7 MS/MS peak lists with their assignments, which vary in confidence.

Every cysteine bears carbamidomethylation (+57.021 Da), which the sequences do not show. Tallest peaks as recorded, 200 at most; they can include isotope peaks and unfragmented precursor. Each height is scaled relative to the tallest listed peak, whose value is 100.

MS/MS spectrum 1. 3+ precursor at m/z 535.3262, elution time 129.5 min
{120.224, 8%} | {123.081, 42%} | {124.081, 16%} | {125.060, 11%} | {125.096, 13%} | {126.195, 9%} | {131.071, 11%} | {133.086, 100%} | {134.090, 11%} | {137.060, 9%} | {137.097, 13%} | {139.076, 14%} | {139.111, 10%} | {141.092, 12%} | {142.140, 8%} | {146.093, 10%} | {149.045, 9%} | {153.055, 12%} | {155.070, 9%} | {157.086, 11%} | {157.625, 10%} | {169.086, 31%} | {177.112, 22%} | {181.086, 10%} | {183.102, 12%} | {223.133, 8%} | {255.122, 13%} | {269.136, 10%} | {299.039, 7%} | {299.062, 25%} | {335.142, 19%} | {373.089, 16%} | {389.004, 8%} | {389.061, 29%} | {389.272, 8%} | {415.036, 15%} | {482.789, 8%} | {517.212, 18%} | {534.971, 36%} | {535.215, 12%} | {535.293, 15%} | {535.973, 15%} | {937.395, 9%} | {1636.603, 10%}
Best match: unassigned

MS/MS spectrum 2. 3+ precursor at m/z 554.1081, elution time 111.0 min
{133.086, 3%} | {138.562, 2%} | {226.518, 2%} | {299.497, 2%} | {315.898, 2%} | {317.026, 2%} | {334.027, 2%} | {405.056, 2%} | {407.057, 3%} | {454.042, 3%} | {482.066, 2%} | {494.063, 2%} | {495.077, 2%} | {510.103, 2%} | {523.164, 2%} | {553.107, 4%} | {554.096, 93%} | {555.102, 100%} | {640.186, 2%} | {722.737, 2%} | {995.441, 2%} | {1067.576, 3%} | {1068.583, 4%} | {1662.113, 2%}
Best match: unknown

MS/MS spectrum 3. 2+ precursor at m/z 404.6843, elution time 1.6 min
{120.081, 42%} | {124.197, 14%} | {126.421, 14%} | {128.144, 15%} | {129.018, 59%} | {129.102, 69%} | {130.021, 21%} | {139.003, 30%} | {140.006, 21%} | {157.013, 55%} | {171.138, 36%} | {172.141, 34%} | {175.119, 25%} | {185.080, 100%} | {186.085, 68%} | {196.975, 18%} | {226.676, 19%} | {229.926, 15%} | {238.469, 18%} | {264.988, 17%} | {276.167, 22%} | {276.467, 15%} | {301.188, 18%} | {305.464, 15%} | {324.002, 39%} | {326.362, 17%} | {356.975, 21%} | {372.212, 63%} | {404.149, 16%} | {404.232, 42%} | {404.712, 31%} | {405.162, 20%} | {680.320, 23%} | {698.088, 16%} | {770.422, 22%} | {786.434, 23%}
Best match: no reliable match

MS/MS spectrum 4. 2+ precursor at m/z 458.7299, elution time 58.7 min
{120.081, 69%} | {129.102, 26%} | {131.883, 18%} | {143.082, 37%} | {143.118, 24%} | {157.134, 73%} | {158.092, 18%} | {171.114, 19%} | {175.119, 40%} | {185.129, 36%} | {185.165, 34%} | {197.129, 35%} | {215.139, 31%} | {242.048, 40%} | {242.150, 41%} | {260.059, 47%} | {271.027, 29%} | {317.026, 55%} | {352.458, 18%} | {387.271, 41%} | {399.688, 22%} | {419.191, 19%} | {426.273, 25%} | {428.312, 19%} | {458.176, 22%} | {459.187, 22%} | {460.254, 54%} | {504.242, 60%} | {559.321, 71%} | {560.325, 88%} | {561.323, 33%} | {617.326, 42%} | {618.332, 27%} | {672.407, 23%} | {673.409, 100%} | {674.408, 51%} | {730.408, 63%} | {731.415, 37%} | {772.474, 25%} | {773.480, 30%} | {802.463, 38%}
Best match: unknown

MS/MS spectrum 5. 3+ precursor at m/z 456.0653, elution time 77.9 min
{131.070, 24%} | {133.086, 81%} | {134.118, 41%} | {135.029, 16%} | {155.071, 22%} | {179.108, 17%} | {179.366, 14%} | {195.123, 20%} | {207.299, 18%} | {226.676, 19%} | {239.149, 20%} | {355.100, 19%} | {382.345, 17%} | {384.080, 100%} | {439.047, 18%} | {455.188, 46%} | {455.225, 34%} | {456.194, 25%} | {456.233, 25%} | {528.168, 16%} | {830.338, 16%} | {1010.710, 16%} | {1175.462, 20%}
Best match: unidentified

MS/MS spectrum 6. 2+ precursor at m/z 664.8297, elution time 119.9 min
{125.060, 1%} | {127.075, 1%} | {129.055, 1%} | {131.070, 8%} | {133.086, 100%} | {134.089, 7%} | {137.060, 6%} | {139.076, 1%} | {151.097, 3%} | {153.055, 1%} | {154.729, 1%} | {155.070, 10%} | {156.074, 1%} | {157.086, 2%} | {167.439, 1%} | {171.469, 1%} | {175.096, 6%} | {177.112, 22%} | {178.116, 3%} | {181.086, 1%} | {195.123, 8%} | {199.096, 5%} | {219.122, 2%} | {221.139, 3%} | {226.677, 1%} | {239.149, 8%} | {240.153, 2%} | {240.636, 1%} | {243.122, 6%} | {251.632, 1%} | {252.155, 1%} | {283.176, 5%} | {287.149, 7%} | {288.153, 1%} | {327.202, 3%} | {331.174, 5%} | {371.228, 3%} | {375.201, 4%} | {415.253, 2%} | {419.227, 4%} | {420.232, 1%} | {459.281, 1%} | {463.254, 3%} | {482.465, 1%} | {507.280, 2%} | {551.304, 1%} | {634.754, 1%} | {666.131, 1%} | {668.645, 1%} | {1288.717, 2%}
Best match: not identified

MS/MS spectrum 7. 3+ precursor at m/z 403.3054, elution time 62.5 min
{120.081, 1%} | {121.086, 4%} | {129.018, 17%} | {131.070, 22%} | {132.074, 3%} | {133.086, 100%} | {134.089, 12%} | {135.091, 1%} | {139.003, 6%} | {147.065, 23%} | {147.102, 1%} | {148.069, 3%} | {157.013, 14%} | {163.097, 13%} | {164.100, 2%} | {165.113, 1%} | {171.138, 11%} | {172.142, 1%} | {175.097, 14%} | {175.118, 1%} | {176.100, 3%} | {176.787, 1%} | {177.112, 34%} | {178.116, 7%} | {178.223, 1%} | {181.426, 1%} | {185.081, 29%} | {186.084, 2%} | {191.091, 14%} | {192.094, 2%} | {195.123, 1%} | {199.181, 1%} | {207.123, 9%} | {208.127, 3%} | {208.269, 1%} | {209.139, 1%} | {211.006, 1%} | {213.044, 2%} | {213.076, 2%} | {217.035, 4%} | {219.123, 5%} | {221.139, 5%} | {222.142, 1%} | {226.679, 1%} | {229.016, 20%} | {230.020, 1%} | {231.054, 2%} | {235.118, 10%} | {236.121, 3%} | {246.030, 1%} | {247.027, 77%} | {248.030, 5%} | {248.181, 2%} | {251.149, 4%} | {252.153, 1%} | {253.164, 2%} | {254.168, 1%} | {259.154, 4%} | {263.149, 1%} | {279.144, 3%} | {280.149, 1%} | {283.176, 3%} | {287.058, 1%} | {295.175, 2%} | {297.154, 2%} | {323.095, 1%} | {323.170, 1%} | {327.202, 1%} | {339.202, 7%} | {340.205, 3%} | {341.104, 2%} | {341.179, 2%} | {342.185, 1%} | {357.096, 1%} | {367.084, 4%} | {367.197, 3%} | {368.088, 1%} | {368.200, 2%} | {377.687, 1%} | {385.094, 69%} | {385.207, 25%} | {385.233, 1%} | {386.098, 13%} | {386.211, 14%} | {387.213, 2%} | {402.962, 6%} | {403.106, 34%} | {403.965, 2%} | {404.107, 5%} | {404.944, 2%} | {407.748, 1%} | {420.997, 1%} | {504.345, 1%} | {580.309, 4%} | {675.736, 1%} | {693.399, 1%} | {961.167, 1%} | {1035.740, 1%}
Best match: unidentified

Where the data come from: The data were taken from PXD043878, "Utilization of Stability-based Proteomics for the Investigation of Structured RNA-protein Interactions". Sample source (organism): Homo sapiens. Recorded for this sample: strain: LNCaP; material: nuclear lysate. The peptides come from proteins digested with trypsin. For these measurements the instrument was Orbitrap Exploris 480 and fragmentation was done by HCD.